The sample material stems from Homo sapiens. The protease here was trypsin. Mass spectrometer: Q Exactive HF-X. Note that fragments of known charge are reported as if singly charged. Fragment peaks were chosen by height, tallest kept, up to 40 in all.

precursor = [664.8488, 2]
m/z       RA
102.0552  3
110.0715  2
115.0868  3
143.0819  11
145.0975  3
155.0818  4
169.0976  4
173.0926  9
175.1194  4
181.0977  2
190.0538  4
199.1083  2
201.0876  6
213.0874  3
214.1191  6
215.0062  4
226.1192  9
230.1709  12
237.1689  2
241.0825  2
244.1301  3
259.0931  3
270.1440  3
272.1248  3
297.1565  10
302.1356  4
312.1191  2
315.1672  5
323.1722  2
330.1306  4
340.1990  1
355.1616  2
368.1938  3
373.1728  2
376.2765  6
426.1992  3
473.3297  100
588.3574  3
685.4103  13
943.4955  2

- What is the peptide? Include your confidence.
  AAATAEEPDPK(+229.16)
Estimated confidence: very high

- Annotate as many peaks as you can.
  E immonium (102.06) | a2 (115.09) | b2 (143.08) | internal-AT-CO (145.10) | internal-AT-H2O (155.08) | internal-AT (173.09) | internal-AE (201.09) | internal-PD (213.09) | b3 (214.12) | internal-AAT-H2O (226.12) | cleaved tag (230.17) | internal-EE-H2O (241.08) | internal-AAT (244.13) | internal-EE (259.09) | b4-H2O (297.16) | internal-TAE (302.14) | internal-AEE-H2O (312.12) | b4 (315.17) | internal-AEE (330.13) | b5-H2O (368.19) | internal-ATAE (373.17) | y1 (376.28) | y2 (473.33) | y3 (588.36) | y4 (685.41) | y6 (943.50)

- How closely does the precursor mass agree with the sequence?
  The calculated m/z comes out at 664.8484, for an error of +0.6 ppm.

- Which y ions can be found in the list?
  y1, y2, y3, y4 and y6.

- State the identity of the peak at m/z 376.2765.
  What appears at m/z 376.2765 is y1, namely the last residue (K), charge 1+.

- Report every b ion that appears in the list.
  b2, b3 and b4.